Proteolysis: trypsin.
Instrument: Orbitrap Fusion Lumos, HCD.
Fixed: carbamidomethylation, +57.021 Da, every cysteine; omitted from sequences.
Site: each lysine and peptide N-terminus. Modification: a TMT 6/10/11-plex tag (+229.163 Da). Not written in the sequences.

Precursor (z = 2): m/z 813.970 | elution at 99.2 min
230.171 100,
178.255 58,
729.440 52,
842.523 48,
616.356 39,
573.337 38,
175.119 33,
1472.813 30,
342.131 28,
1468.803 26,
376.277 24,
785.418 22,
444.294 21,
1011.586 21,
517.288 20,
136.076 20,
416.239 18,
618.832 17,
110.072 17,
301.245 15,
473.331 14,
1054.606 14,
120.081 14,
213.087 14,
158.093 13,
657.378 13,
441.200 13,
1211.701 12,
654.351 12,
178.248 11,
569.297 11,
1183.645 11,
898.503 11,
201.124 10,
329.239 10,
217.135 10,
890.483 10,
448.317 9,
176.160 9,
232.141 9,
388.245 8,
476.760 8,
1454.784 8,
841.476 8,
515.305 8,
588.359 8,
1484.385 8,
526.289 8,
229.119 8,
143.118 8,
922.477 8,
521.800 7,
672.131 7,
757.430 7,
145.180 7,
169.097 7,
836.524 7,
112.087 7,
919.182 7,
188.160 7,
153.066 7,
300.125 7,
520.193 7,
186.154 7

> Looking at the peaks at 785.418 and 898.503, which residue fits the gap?
The residue mass of leucine or isoleucine (L/I) is 113.084, which matches the gap of 113.085.

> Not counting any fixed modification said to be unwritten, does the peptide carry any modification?
Modifications to report: none.

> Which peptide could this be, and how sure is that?
1) GETVLLPDEVLGR, near certain

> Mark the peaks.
[(112.087, "imm. R-NH3"), (158.093, "y(1)-NH3+"), (175.119, "y(1)+"), (230.171, "cleaved tag"), (232.141, "y(2)+"), (342.131, "internal PDE"), (388.245, "a(2)+"), (416.239, "b(2)+"), (441.200, "internal PDEV"), (444.294, "y(4)+"), (517.288, "b(3)+"), (573.337, "y(5)+"), (588.359, "a(4)+"), (616.356, "b(4)+"), (729.440, "b(5)+"), (785.418, "y(7)+"), (842.523, "b(6)+"), (898.503, "y(8)+"), (1011.586, "y(9)+"), (1054.606, "b(8)+"), (1183.645, "b(9)+"), (1211.701, "y(11)+")]

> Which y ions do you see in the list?
y1, y2, y4, y5, y7, y8, y9 and y11.

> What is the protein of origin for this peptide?
Transcriptional regulator, Crp/Fnr family (Dhaf_0687, B8FVW5), residues 35 to 47.

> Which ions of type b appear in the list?
b2, b3, b4, b5, b6, b8 and b9.

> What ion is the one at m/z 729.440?
Peak at m/z 729.440, assigned b(5)+: the first 5 residues (GETVL), charge 1+.